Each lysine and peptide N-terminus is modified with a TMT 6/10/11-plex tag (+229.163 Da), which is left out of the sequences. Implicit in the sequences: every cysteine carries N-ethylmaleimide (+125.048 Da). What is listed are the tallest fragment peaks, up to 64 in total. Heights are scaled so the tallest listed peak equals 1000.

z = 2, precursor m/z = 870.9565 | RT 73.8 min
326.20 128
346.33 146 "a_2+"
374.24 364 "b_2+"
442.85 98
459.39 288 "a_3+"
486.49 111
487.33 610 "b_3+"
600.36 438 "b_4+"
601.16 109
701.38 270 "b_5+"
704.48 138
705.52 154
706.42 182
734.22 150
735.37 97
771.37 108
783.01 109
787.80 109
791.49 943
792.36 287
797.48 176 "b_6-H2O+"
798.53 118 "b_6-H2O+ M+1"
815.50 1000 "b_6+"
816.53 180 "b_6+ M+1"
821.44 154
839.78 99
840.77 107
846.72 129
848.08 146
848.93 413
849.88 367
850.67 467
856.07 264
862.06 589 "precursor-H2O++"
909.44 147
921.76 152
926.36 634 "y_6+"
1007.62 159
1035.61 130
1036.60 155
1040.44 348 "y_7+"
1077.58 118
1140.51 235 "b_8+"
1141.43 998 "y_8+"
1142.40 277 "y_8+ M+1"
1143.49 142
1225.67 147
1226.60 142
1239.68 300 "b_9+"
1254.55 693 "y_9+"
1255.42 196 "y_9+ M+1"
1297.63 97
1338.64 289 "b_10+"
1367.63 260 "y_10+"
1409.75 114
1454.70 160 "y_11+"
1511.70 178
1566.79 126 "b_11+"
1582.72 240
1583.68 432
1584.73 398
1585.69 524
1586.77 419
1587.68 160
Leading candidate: GSIITNPCVVCR
P(correct): 99%
Modifications: only the fixed ones
Molecular formula: C72[13C]4H126N19[15N]O22S2
Mass error: +4.8 ppm
Explained intensity: 50%
Backbone bonds with an ion: 10 of 11
Observed mass: 1739.898 Da
Order taken from the database: P7-C8

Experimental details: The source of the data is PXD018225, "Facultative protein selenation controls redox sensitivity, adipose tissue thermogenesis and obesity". Organism(s): Mus musculus. Digest: trypsin. Run on LTQ Orbitrap Velos, fragmented with CID. Fragment m/z values are accurate only to about 0.5.